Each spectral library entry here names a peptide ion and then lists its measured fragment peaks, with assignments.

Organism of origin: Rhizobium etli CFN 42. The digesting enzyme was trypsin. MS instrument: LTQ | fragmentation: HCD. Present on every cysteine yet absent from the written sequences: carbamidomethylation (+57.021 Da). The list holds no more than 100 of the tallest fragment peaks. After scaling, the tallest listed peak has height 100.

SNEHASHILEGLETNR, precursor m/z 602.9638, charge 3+
[110.072, 55] <immonium H>
[124.040, 7]
[129.111, 9]
[175.120, 24] <y1>
[178.267, 8]
[183.150, 8]
[188.038, 5]
[199.181, 5]
[202.083, 11] <b2>
[205.065, 9]
[209.104, 11] <int(HA)>
[215.140, 5] <int(LE-CO)>
[216.099, 13] <int(TN)>
[243.134, 5] <int(LE)>
[245.077, 10]
[260.140, 8]
[276.102, 4]
[288.135, 7]
[304.162, 23]
[314.100, 4] <b3-NH3>
[331.125, 7] <b3>
[353.686, 4]
[360.104, 4]
[362.691, 5]
[368.163, 30]
[373.156, 6] <b7-H2O²⁺>
[373.651, 4] <b7-NH3²⁺>
[374.215, 5]
[382.161, 53] <b7²⁺>
[390.211, 16] <y3>
[419.234, 4]
[424.705, 30]
[438.703, 35] <b8²⁺>
[460.170, 5]
[468.186, 5] <b4>
[473.766, 18]
[481.247, 6]
[485.734, 43]
[487.300, 5]
[487.763, 53]
[495.245, 15] <b9²⁺>
[509.284, 6]
[519.254, 27] <y4>
[520.234, 14]
[523.282, 40]
[533.306, 7]
[536.295, 4]
[539.224, 7] <b5>
[559.766, 14] <b10²⁺>
[565.828, 4]
[571.797, 5]
[579.825, 6]
[584.663, 4]
[588.275, 12] <b11²⁺>
[596.970, 7]
[597.300, 12]
[597.961, 4]
[616.342, 11]
[626.253, 7] <b6>
[632.337, 13] <y5>
[634.354, 28]
[644.347, 11]
[649.280, 34]
[661.322, 9]
[670.354, 6] <y12²⁺>
[689.359, 78] <y6>
[706.366, 10]
[724.375, 15]
[729.429, 9]
[735.317, 13] <a7>
[738.883, 10] <y13²⁺>
[743.380, 4]
[745.302, 19] <b7-H2O>
[747.438, 15]
[752.384, 7]
[762.365, 61]
[763.313, 58] <b7>
[790.409, 5]
[793.343, 6]
[793.434, 8]
[800.394, 12] <y7-H2O>
[803.406, 5] <y14²⁺>
[809.466, 27]
[818.402, 93] <y7>
[833.402, 88]
[837.460, 82]
[844.456, 13]
[847.430, 8]
[848.420, 5]
[876.397, 14] <b8>
[876.483, 11]
[918.465, 19]
[931.487, 100] <y8>
[960.516, 12]
[970.461, 22]
[991.509, 46]
[993.409, 4]
[994.416, 13]
[1002.525, 29]
[1044.570, 11] <y9>
Probability correct: 99%

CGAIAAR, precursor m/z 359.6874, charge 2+
[110.072, 6]
[112.087, 4] <immonium R-NH3>
[115.087, 5] <int(AA-CO)>
[116.017, 7]
[116.071, 7]
[120.081, 5]
[127.051, 15]
[129.066, 4] <int(GA)>
[129.111, 13]
[133.044, 34] <a1>
[139.087, 2]
[140.071, 21]
[143.082, 3] <int(AA)>
[144.012, 7]
[145.044, 7]
[145.098, 3]
[157.109, 3] <y1-H2O>
[157.134, 19] <int(AI-CO)>
[158.093, 18] <y1-NH3>
[167.082, 5]
[168.066, 2]
[168.077, 2]
[169.061, 3]
[172.055, 5]
[173.038, 5]
[173.093, 3]
[175.119, 100] <y1>
[178.262, 22]
[178.272, 2]
[183.023, 2]
[184.109, 26]
[185.093, 15]
[185.103, 2]
[185.129, 10] <int(AI)>
[190.065, 14] <a2>
[194.093, 4]
[195.077, 3]
[198.088, 2]
[200.050, 4] <b2-H2O>
[201.033, 10]
[202.119, 3]
[212.104, 11]
[213.087, 5]
[215.140, 2]
[215.643, 3] <y4²⁺>
[217.083, 6]
[218.060, 33] <b2>
[226.120, 3]
[229.130, 13] <y2-NH3>
[230.114, 3]
[231.153, 2]
[238.119, 6]
[242.151, 5] <int(GAI)>
[243.135, 2]
[244.076, 4]
[245.093, 2]
[246.157, 14] <y2>
[252.099, 2]
[256.166, 4] <int(AIA)>
[261.102, 2] <a3>
[265.131, 4]
[266.114, 3]
[269.125, 8]
[271.087, 4] <b3-H2O>
[272.071, 6]
[282.157, 5]
[283.141, 5]
[286.151, 8]
[287.136, 10]
[289.097, 39] <b3>
[294.169, 2]
[300.167, 16] <y3-NH3>
[303.179, 2]
[304.162, 44]
[313.188, 3] <int(GAIA)>
[317.194, 69] <y3>
[338.184, 2]
[341.189, 14]
[342.178, 2]
[350.194, 36]
[368.231, 2]
[382.210, 3]
[390.211, 9]
[396.226, 6]
[399.237, 2]
[400.219, 4]
[413.252, 3] <y4-NH3>
[417.247, 50]
[430.278, 50] <y4>
[471.256, 3]
[488.284, 71]
[501.316, 50] <y5>
[525.268, 2]
[545.305, 2]
[558.337, 75] <y6>
[563.337, 3]
[571.323, 3]
[589.331, 19]
[599.316, 3]
[620.358, 14]
Probability correct: 99%

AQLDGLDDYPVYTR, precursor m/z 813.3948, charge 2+
[129.111, 15]
[136.076, 3] <immonium Y>
[140.964, 3]
[155.082, 3]
[166.050, 6]
[172.109, 5] <a2>
[175.120, 16] <y1>
[178.260, 11]
[178.270, 4]
[183.077, 31] <b2-NH3>
[183.150, 16]
[197.129, 4] <int(PV)>
[200.104, 85] <b2>
[211.145, 7]
[226.119, 37]
[229.101, 3]
[229.119, 4] <int(LD)>
[235.075, 5]
[238.119, 3]
[242.151, 3] <int(QL)>
[268.166, 11]
[276.167, 12] <y2>
[281.162, 32]
[286.140, 12] <int(LDG)>
[301.130, 3]
[313.188, 9] <b3>
[328.207, 3]
[329.165, 5]
[340.151, 3]
[348.160, 3]
[353.220, 3]
[357.157, 6]
[357.183, 4]
[371.231, 4]
[378.215, 4]
[397.173, 7]
[401.168, 4] <int(DGLD)>
[403.234, 6]
[411.189, 3] <b4-NH3>
[428.215, 4] <b4>
[431.230, 4]
[439.232, 16] <y3>
[454.213, 4]
[467.226, 3] <b5-H2O>
[482.263, 3]
[485.237, 4] <b5>
[491.300, 3]
[510.256, 3]
[514.251, 4]
[538.301, 4] <y4>
[541.346, 6]
[553.300, 3]
[560.273, 9]
[562.780, 5]
[563.281, 5]
[567.297, 4]
[570.328, 4] <a6>
[598.321, 3] <b6>
[618.326, 4] <y5-NH3>
[634.856, 26]
[635.354, 81] <y5>
[709.438, 55]
[768.873, 3] <y13-H2O²⁺>
[769.371, 4] <y13-NH3²⁺>
[787.378, 3]
[798.417, 66] <y6>
[838.481, 21]
[910.430, 3]
[910.769, 4]
[913.444, 35] <y7>
[916.425, 3]
[948.125, 3]
[948.463, 3]
[948.792, 3]
[981.811, 5]
[982.146, 6]
[982.475, 5]
[1001.545, 17]
[1020.539, 3]
[1021.547, 3]
[1027.494, 3]
[1028.471, 73] <y8>
[1058.566, 68]
[1124.550, 8]
[1125.554, 10]
[1141.556, 17] <y9>
[1171.651, 14]
[1198.578, 74] <y10>
[1201.606, 3]
[1206.620, 7]
[1208.619, 3]
[1268.704, 100]
[1277.657, 5]
[1295.585, 4] <y11-H2O>
[1296.587, 4] <y11-NH3>
[1313.605, 74] <y11>
[1324.735, 3]
[1399.750, 6]
[1408.678, 5] <y12-H2O>
[1426.689, 56] <y12>
Probability correct: 99%

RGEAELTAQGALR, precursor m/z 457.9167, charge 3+
[110.072, 3]
[120.081, 5]
[129.111, 33]
[136.076, 18]
[145.098, 7] <int(TA-CO)>
[158.093, 5] <y1-NH3>
[159.077, 5] <int(GE-CO)>
[173.092, 5] <int(TA)>
[175.119, 39] <y1>
[178.265, 8]
[183.077, 6]
[185.165, 12]
[187.072, 5] <int(GE)>
[187.144, 3] <int(LT-CO)>
[197.129, 9] <int(LT-H2O)>
[200.103, 10] <int(AQ)>
[213.160, 5]
[215.140, 5] <int(LT)>
[225.124, 6]
[232.141, 4]
[235.145, 6]
[247.108, 5]
[258.145, 13]
[261.164, 13]
[263.659, 12]
[271.177, 4] <y2-NH3>
[272.173, 4]
[274.188, 4]
[283.144, 7]
[286.152, 4]
[288.204, 11] <y2>
[302.154, 7]
[303.178, 10]
[329.194, 5]
[343.174, 5] <b3>
[343.210, 9]
[352.678, 11]
[356.194, 4]
[359.240, 6] <y3>
[370.191, 18] <b7-H2O²⁺>
[379.196, 9] <b7²⁺>
[386.212, 3]
[387.188, 12]
[391.713, 14]
[399.236, 6] <y4-NH3>
[402.211, 4]
[405.709, 4] <b8-H2O²⁺>
[409.219, 5]
[414.210, 18] <b4>
[416.263, 86] <y4>
[435.257, 7]
[436.758, 4]
[440.227, 6]
[448.244, 5]
[466.208, 7]
[466.242, 7]
[493.300, 7]
[503.296, 4]
[515.258, 13] <a5>
[524.284, 4]
[526.311, 7]
[527.294, 20] <y5-NH3>
[529.347, 17]
[543.253, 100] <b5>
[544.322, 59] <y5>
[557.821, 5]
[580.322, 3]
[587.354, 3]
[588.291, 12]
[589.293, 19]
[593.341, 11]
[598.334, 4] <y6-NH3>
[602.328, 7]
[615.359, 52] <y6>
[620.318, 4]
[621.323, 9]
[628.343, 17] <a6>
[640.382, 4]
[652.288, 10]
[653.283, 22]
[656.338, 46] <b6>
[658.390, 76]
[672.353, 4]
[699.382, 4] <y7-NH3>
[701.416, 4]
[704.349, 27]
[713.354, 7]
[716.404, 39] <y7>
[729.389, 7] <a7>
[739.375, 30] <b7-H2O>
[750.397, 5]
[757.386, 19] <b7>
[769.422, 31]
[784.440, 5]
[800.427, 8] <a8>
[802.444, 16]
[810.414, 4] <b8-H2O>
[816.390, 5]
[827.428, 4]
[828.424, 10] <b8>
Probability correct: 99%